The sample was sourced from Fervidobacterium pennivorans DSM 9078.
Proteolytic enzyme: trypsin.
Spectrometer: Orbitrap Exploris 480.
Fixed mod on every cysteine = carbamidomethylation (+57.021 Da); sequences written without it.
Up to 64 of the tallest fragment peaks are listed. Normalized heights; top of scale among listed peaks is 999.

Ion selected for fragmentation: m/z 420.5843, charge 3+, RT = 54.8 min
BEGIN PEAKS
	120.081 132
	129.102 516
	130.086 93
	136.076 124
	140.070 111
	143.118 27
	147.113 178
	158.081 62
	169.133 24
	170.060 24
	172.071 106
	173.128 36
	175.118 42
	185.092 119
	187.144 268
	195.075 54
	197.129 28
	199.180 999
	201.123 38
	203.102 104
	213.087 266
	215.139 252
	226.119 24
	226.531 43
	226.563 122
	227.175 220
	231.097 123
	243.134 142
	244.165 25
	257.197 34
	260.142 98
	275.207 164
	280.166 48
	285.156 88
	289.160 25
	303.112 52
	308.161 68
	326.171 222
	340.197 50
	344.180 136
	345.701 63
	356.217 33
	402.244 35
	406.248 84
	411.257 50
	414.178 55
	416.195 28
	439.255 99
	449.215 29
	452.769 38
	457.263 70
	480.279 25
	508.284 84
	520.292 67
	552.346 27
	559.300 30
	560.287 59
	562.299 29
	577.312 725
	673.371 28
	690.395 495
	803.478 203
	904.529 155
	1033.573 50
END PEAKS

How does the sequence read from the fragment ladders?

Precursor (3+) at m/z 420.5843: neutral mass 1258.731 Da.

Beginning at water plus a proton (19.018), read the y ions from the C-terminus:
y1 147.113: +128.095 = K
y2 275.207: +128.094 = K
y3 406.248: +131.041 = M
y4 520.292: +114.044 = N
y5 577.312: +57.020 = G
y6 690.395: +113.083 = L/I
y7 803.478: +113.083 = L/I
y8 904.529: +101.051 = T
y9 1033.573: +129.044 = E
From the end of the y ladder to the whole peptide (MH+): 226.17 = a gap consistent with L/I + L/I

The b-ion series, read from the N-terminus, with a start of 1.007 (one proton):
b2 227.175: +226.168 = a gap consistent with L/I + L/I
b3 356.217: +129.042 = E
b4 457.263: +101.046 = T

Sequence with mass gaps: <gap 226.168>ETLLGNMKK. Read L as L or I.

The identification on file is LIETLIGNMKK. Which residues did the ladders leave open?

LI weighs 226.168, for the gap of 226.168.
The peptide's calculated mass is 1258.732 Da.

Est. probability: 0.99
Fragment matches:
129.102: y1-H2O
130.086: y1-NH3
147.113: y1
172.071: internal GN
187.144: internal TL-CO
197.129: internal TL-H2O
199.180: a2
203.102: internal ET-CO
213.087: internal ET-H2O
215.139: internal TL
227.175: b2
231.097: internal ET
243.134: internal IE
257.197: y2-H2O
260.142: internal MK
275.207: y2
285.156: internal IGN
289.160: y5++
303.112: internal GNM
326.171: internal IET-H2O
344.180: internal IET
345.701: y6++
356.217: b3
402.244: y7++
406.248: y3
416.195: internal IGNM
439.255: b4-H2O
452.769: y8++
457.263: b4
508.284: y9-H2O++
520.292: y4
560.287: y5-NH3
577.312: y5
673.371: y6-NH3
690.395: y6
803.478: y7
904.529: y8
1033.573: y9